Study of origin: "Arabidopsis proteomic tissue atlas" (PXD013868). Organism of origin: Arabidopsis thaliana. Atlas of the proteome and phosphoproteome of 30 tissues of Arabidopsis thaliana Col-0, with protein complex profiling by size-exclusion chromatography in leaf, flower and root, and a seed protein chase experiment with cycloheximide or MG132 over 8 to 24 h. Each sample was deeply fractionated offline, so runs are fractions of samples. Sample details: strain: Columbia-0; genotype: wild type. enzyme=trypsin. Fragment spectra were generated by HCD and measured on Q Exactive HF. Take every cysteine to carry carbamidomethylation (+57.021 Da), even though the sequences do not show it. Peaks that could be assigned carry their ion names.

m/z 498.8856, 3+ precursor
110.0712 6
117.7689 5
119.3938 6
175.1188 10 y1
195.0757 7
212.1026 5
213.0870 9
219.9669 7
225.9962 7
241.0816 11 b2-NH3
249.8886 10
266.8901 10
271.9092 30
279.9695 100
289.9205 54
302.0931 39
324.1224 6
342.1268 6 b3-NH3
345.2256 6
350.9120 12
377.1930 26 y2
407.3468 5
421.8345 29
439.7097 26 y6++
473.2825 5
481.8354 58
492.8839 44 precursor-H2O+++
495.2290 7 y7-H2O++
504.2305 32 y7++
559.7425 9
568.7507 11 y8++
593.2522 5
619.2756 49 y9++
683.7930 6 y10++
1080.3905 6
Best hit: QETEEERSEW[Oxidation]R
Probability correct: 0.90
Chemical formula: C60H91N19O26 | Theoretical neutral mass: 1493.6383 Da | Error: -2.2 ppm | Explained intensity: 34% | Cleavages seen: 7 of 10 | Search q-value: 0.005 | Observed mass: 1493.635 Da